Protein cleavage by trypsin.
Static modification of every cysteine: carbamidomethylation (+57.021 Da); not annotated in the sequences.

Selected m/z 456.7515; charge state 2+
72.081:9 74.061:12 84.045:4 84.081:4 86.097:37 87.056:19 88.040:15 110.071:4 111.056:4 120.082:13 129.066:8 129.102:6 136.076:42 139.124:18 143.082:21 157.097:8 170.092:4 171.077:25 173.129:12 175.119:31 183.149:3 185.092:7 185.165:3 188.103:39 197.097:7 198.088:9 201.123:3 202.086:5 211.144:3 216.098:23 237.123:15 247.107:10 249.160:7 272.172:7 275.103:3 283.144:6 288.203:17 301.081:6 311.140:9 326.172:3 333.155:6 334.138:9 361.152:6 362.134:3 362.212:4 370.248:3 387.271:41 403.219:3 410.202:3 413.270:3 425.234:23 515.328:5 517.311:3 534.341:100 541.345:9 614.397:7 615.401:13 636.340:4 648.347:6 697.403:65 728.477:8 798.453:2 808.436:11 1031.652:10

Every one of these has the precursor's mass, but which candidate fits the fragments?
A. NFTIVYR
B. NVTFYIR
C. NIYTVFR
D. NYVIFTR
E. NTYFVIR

E

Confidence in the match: near certain
Fragment annotation:
* 72.081 = imm V
* 74.061 = imm T
* 86.097 = imm L/I
* 87.056 = a1
* 120.082 = imm F
* 136.076 = imm Y
* 175.119 = y1
* 188.103 = a2
* 198.088 = b2-18
* 216.098 = b2
* 283.144 = int YF-28
* 288.203 = y2
* 311.140 = int YF
* 361.152 = b3-18
* 362.134 = b3-17
* 370.248 = y3-17
* 387.271 = y3
* 517.311 = y4-17
* 534.341 = y4
* 697.403 = y5
* 798.453 = y6